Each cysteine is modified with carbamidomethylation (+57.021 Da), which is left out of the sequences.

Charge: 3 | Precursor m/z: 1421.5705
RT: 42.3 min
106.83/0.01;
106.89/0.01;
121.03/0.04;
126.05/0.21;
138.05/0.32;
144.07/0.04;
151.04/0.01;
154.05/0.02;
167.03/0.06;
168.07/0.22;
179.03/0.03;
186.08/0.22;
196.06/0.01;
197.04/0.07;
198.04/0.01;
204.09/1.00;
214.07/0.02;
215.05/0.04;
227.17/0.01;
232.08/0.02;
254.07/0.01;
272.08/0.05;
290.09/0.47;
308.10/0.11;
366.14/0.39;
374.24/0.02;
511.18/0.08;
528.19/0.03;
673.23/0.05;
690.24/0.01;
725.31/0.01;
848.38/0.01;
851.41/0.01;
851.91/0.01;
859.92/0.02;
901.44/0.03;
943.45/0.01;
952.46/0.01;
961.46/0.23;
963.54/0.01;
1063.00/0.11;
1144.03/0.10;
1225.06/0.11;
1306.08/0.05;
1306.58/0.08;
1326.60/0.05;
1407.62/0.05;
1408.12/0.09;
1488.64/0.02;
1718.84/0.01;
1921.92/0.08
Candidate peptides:
#1 LLFVGPQHAGN(HexNAc4Hex5NeuGc3)YSCR [0.90]
Formula: C171H268N30O93S | Mass error: +0.3 ppm | Backbone bonds with an ion: 3 of 14 | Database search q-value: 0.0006 | Species: Mus musculus
Annotation:
106.83/0.01 = none;
106.89/0.01 = none;
121.03/0.04 = none;
126.05/0.21 = none;
138.05/0.32 = oxonium HexNAc fragment;
144.07/0.04 = oxonium HexNAc fragment;
151.04/0.01 = none;
154.05/0.02 = none;
167.03/0.06 = none;
168.07/0.22 = oxonium HexNAc-2H2O;
179.03/0.03 = none;
186.08/0.22 = oxonium HexNAc-H2O;
196.06/0.01 = none;
197.04/0.07 = none;
198.04/0.01 = none;
204.09/1.00 = oxonium HexNAc;
214.07/0.02 = none;
215.05/0.04 = none;
227.17/0.01 = b2;
232.08/0.02 = none;
254.07/0.01 = none;
272.08/0.05 = none;
290.09/0.47 = oxonium NeuGc-H2O;
308.10/0.11 = oxonium NeuGc;
366.14/0.39 = oxonium HexHexNAc;
374.24/0.02 = b3;
511.18/0.08 = none;
528.19/0.03 = oxonium Hex2HexNAc;
673.23/0.05 = none;
690.24/0.01 = none;
725.31/0.01 = none;
848.38/0.01 = none;
851.41/0.01 = none;
851.91/0.01 = none;
859.92/0.02 = Y0++;
901.44/0.03 = none;
943.45/0.01 = none;
952.46/0.01 = none;
961.46/0.23 = Y1++;
963.54/0.01 = b9;
1063.00/0.11 = Y2++;
1144.03/0.10 = Y3++;
1225.06/0.11 = Y4++;
1306.08/0.05 = Y5++;
1306.58/0.08 = Y5++ isotope;
1326.60/0.05 = none;
1407.62/0.05 = none;
1408.12/0.09 = none;
1488.64/0.02 = none;
1718.84/0.01 = Y0;
1921.92/0.08 = Y1

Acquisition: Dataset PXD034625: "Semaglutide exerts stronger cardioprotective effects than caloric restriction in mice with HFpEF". Origin (species): Mus musculus. Proteins from plasma digested with trypsin, peptides fractionated offline (Dionex Ultimate 3000), separated by Easy-nLC 1200 and measured on Orbitrap Exploris 480 or Q Exactive HF; DDA library runs, DIA for samples. Experimental condition: material: blood plasma. Digestion enzyme: trypsin. Ion dissociation was performed by HCD.